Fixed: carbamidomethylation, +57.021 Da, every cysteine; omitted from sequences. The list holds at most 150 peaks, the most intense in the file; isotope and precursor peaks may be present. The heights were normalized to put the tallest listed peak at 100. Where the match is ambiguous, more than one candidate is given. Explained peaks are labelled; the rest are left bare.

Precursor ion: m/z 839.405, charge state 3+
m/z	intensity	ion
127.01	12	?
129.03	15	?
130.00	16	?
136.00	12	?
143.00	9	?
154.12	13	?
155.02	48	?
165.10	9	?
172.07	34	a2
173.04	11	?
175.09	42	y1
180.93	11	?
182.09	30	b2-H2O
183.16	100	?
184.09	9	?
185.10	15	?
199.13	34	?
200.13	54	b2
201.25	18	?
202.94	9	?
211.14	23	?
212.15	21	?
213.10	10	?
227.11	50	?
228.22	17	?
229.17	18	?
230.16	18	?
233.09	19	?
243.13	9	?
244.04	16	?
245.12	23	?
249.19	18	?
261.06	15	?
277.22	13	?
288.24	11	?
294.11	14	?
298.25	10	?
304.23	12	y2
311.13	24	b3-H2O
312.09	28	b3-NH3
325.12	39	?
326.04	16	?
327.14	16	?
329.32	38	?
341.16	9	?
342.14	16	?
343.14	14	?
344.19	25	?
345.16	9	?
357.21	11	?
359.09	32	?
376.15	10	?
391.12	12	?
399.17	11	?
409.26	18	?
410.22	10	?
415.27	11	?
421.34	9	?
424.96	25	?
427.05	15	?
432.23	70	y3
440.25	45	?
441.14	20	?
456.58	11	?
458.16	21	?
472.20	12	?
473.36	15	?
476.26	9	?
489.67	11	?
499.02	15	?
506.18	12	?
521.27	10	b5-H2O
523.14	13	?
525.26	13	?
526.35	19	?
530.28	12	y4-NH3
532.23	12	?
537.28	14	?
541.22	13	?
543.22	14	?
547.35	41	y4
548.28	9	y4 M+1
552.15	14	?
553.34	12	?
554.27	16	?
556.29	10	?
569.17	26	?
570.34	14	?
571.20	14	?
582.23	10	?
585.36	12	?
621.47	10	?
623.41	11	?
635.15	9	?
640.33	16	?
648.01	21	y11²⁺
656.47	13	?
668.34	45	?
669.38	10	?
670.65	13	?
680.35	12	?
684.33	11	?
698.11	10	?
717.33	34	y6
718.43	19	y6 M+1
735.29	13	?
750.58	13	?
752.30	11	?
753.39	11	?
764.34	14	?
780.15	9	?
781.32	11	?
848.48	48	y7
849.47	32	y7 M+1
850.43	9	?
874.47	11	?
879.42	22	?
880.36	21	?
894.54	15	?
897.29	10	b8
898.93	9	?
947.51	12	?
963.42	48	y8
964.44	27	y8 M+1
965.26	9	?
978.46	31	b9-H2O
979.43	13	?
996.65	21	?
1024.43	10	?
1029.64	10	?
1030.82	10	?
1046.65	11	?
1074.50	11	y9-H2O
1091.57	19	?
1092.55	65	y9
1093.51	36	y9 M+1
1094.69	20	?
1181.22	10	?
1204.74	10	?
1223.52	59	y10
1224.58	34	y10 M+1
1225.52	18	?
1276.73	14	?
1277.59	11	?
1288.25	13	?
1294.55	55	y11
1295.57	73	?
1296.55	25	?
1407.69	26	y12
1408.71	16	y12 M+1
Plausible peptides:
1. QAEPLNDEVLLAMEDMGLDKER (confidence 99%)
Chemical formula: C105H174N28O39S2
Explained intensity: 32%
Cleavages seen: 13 of 21
Species: Rattus norvegicus
Precursor neutral mass: 2515.193 Da
Residues whose order the peaks leave open: Q1-A2, E3-E8, V9-L10, G17-L18

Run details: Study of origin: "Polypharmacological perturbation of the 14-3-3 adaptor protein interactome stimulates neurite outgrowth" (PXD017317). Sample organism: Rattus norvegicus. Conditions of this sample: material: cortical neuron lysate; time: 7 days in vitro; extract: GST-14-3-3 epsilon pull-down. Digestion enzyme: trypsin. Spectra from Orbitrap Fusion. Low-resolution MS/MS; allow 0.5 m/z on fragment masses.